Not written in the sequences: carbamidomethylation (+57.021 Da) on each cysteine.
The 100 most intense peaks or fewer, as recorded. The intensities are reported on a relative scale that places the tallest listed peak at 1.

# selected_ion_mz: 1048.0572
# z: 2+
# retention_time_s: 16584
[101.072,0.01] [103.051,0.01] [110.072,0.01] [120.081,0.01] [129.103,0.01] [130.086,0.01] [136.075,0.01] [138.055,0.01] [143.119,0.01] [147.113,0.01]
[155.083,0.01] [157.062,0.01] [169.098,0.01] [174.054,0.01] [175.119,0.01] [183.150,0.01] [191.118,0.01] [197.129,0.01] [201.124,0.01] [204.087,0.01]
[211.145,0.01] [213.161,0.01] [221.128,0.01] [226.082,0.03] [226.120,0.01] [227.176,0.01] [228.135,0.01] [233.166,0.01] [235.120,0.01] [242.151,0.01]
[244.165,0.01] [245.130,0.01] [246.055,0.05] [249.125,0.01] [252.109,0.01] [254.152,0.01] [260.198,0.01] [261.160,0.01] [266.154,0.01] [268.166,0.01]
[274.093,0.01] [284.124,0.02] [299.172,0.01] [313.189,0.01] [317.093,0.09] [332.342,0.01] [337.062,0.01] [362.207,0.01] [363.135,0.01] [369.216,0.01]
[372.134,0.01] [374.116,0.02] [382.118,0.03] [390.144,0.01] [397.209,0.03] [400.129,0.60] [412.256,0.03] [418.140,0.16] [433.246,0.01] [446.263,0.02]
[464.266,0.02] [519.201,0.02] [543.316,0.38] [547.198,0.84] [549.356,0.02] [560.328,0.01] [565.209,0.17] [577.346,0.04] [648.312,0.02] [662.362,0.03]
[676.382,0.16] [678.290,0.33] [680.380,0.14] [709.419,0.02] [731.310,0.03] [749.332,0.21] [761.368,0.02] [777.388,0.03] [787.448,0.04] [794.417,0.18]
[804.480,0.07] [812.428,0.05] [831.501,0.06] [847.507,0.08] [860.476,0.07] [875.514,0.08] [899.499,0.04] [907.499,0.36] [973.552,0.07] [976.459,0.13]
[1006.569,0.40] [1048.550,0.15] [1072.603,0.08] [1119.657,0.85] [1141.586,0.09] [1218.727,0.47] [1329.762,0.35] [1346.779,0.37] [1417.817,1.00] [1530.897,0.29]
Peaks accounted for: 1417.817 [y13], 1119.657 [y10], 547.198 [b5-H2O], 400.129 [b4-H2O], 1218.727 [y11], 1006.569 [y9], 543.316 [y5], 1346.779 [y12], 907.499 [y8], 1329.762 [y12-NH3], 678.290 [b6], 1530.897 [y14], 749.332 [b7], 794.417 [y7], 565.209 [b5], 418.140 [b4], 680.380 [y6], 976.459 [b9], 317.093 [b3], 246.055 [b2], 777.388 [y7-NH3], 662.362 [y6-H2O], 731.310 [b7-H2O], 412.256 [LAQV internal], 397.209 [PGEI internal], 709.419 [y13(2+)], 446.263 [y4], 284.124 [PGE internal], 464.266 [VLNH internal], 560.328 [y10(2+)], 390.144 [a4], 299.172 [AQV internal], 313.189 [LAQ internal], 362.207 [TFL internal], 260.198 [y2], 433.246 [ATFL internal], 249.125 [TF internal], 120.081 [immonium F], 261.160 [FL internal], 129.103 [y1-H2O], 228.135 [QV internal], 147.113 [y1], 110.072 [immonium H], 252.109 [NH internal], 221.128 [TF-CO internal], 233.166 [FL-CO internal], 235.120 [HP internal], 213.161 [VI internal], 130.086 [y1-NH3], 155.083 [PG internal], 101.072 [immonium Q]
Putative IDs:
#1 (fo)-GCATFLAQVIVLNHPGEIK: 0.85
Mods: formylation on the N-terminus | Molecular formula: C94H151N25O27S | Mass error: +3.2 ppm | Explained intensity: 85% | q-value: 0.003 | Species: Toxoplasma gondii | Measured neutral mass: 2094.100 Da | Residues whose order the peaks leave open: G1-C2, G16-E17

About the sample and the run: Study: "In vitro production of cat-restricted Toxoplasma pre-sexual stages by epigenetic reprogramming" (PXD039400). Organisms in this study: Homo sapiens and Toxoplasma gondii RH. The sample: strain: RH AP2XII-1 mAID / AP2XI-2 mAID; material: infected human foreskin fibroblast cells; genotype: AP2XII-1 and AP2XI-2 conditional double knockdown (auxin-inducible degron); treatment: indole-3-acetic acid (AP2 depletion); time: 48 h; medium: DMEM with 10% fetal bovine serum. The enzyme used for digestion was trypsin. Data acquired on Q Exactive HF.